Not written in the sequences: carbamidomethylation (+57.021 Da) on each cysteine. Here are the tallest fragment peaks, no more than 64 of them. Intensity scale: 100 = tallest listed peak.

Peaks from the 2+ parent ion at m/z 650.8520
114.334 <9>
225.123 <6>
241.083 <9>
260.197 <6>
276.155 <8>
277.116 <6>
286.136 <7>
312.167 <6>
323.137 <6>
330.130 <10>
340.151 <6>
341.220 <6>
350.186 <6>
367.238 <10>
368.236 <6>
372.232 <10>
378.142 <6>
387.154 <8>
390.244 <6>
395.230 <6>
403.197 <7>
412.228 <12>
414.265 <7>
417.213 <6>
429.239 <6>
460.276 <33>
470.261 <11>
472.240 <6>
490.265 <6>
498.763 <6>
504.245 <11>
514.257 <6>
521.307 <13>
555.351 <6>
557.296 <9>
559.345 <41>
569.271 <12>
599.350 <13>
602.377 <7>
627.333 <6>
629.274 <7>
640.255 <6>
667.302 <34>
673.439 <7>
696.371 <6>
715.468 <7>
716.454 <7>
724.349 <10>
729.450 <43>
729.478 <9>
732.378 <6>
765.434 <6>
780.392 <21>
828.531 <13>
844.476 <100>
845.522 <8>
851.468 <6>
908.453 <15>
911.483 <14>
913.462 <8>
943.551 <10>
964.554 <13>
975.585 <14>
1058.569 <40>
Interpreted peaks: 844.476 (y(8)), 729.450 (y(7)), 559.345 (y(5)), 1058.569 (y(10)), 460.276 (y(4)), 330.130 (int. DVD), 943.551 (y(9)), 724.349 (b(7)-H2O), 387.154 (int. DVDG), 629.274 (b(6)), 225.123 (b(2)-H2O), 340.151 (b(3)-H2O), 341.220 (int. GIVA), 260.197 (y(2))
Candidate: ELDVDGIVAEIK (near certain)
Formula: C57H97N13O21
Calculated mass: 1299.6922 Da
Precursor error: -2.1 ppm
Bond coverage: 8 of 11
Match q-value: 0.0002
From protein: Keratin, type II cuticular Hb2 (Krt82, Q99M74)
Protein positions: 280-291
Observed mass: 1299.689 Da
Residues whose order the peaks leave open: E1-L2, A9-E10, I11-K12

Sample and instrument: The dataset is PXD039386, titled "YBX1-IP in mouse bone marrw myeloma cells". Taxonomy: Mus musculus. The sample: material: bone marrow myeloma cells; treatment: immunoprecipitation with anti-YBX1 antibody; extract: YBX1 immunoprecipitate, in-gel trypsin digest. Proteolytic enzyme: trypsin. Instrument = Q Exactive HF; fragmentation = CID.